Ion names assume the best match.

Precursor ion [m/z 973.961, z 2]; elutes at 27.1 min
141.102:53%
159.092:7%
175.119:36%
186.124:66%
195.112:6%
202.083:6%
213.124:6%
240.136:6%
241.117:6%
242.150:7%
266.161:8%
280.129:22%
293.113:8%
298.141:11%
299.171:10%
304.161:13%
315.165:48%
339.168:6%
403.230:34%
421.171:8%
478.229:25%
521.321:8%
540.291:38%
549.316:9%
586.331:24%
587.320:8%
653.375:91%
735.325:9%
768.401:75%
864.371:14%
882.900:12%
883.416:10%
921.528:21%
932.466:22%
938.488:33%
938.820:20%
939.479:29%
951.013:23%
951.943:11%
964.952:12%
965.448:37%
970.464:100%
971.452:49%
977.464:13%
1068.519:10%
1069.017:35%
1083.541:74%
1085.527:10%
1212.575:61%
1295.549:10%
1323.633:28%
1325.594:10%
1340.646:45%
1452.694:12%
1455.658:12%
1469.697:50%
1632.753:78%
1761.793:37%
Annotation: y1 175.119, y2 304.161, y3 403.230, y4 540.291, y5 653.375, y6 768.401, y7 883.416, y8 970.464, y9 1083.541, y10 1212.575, y11 1340.646, y12 1469.697, y13 1632.753, y14 1761.793, b1 186.124, b2 315.165, b3 478.229, b5 735.325, b6 864.371, b7 977.464, y11-NH3 1323.633, b2-NH3 298.141, parent-H2O(2+) 964.952, parent-NH3(2+) 965.448, internal EY 293.113, internal YEQ 421.171
Possible peptides:
* (cam)-KEYEQELSDDLHVER [good]
Molecular formula: C82H127N23O32 | Calculated monoisotopic mass: 1945.9017 Da | Intensity explained: 67% | Backbone bonds with an ion: 14 of 14 | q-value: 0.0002 | Protein: Large ribosomal subunit protein mL55 (MRPL55, Q7Z7F7) | Protein positions: 104-118 | Neutral mass: 1945.907 Da

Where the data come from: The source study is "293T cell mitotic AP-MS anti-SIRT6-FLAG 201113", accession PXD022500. Derived from Homo sapiens. Digestion protease: trypsin. Tandem mass spectra were obtained on Q Exactive HF by means of HCD fragmentation.